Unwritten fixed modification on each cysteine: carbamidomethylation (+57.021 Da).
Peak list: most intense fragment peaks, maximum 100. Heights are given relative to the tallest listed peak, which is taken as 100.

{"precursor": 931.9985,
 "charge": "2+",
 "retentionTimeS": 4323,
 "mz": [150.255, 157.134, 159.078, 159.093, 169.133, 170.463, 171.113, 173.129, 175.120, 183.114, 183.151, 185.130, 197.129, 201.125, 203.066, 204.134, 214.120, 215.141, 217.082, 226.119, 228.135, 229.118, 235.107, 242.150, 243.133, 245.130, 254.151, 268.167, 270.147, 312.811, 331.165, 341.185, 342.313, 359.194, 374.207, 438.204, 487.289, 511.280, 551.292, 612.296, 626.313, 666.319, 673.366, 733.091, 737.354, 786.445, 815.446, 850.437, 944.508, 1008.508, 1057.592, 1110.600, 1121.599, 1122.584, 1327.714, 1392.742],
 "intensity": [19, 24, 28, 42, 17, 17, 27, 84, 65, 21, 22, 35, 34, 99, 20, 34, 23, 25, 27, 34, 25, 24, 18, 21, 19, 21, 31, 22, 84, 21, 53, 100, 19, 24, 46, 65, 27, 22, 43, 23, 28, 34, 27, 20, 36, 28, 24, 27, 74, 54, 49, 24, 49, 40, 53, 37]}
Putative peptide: SLSALGNVISALADLSM[+15.9949]GK [secure]
PTMs: oxidation on M17; Calculated mass: 1861.9819 Da; Error: +0.3 ppm; Bonds covered: 10 of 18; Neutral mass: 1861.982 Da; Residues the ladder does not order: S1-L2, S3-A4, L5-V8, S10-A11, S16-M17, G18-K19
Ions assigned: 341.185 is b4-H2O, 201.125 is b2, 173.129 is a2, 270.147 is b3-H2O, 944.508 is y10-CH4SO, 438.204 is y4, 1008.508 is y10, 1121.599 is y11, 1057.592 is y11-CH4SO, 374.207 is y4-CH4SO, 551.292 is y5, 737.354 is y7, 185.130 is AL internal, 666.319 is y6, 204.134 is y2, 626.313 is b7-NH3, 786.445 is y8-CH4SO, 159.078 is SA internal, 487.289 is y5-CH4SO, 171.113 is LG internal, 850.437 is y8, 359.194 is b4, 157.134 is AL-CO internal, 229.118 is DL internal, 214.120 is NV internal, 183.114 is b2-H2O, 242.150 is ALG internal

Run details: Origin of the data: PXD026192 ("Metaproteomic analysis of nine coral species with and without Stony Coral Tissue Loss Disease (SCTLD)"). Experimental condition: organism: Meandrina meandrites; material: coral nubbin (tissue with skeleton). The digest was prepared with trypsin. The experiment used Orbitrap Fusion Lumos as its mass spectrometer.